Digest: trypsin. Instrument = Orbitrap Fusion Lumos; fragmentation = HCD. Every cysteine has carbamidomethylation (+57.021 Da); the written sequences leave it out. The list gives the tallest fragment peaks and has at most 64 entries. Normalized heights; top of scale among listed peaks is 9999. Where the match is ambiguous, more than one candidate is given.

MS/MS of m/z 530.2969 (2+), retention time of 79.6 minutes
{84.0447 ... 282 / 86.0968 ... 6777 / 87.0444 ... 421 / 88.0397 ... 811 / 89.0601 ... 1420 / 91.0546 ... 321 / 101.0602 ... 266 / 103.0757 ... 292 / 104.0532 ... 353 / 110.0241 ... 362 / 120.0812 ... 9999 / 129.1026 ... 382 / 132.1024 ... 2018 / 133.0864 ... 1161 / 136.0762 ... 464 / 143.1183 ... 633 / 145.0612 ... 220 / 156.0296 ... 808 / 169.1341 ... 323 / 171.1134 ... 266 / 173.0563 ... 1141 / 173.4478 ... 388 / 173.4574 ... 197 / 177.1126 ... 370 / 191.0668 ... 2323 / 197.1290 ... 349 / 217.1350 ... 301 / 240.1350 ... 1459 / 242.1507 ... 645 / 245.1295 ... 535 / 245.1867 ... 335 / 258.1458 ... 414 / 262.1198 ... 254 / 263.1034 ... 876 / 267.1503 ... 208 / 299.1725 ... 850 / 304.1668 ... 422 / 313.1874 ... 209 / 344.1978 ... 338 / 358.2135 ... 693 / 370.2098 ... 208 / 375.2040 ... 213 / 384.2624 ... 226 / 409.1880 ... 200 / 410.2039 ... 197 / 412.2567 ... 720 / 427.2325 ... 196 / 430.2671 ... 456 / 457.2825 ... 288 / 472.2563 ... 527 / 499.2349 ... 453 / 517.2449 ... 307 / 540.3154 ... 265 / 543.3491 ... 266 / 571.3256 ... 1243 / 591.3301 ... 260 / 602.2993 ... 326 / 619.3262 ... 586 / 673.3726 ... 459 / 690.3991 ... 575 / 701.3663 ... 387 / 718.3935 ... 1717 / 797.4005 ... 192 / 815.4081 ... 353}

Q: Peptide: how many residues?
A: Length: 11 residues.

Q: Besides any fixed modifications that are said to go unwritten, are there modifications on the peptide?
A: No, nothing to report.

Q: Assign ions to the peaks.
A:
- 132.1024: y_1 +L
- 245.1867: y_2 +L
- 430.2671: y_4 +QG
- 543.3491: y_5 +I
- 145.0612: b_2 +GS
- 258.1458: b_3 +L
- 517.2449: b_6 +MGA
- 815.4081: b_9 +IQG
- 412.2567: y_4-H2O
- 240.1350: b_3-H2O
- 499.2349: b_6-H2O
- 797.4005: b_9-H2O
- 242.1507: int(GAI)
- 299.1725: int(IQG)
- 313.1874: int(AIQ)
- 370.2098: int(GAIQ)
- 84.0447: immonium Q-NH3
- 86.0968: immonium L/I
- 104.0532: immonium M

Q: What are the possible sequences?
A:
#1 GSLMGAIQGLL: 99%

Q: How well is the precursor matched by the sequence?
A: Theory gives m/z 530.2970; the error is then -0.2 ppm.

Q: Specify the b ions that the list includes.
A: b2, b3, b6 and b9.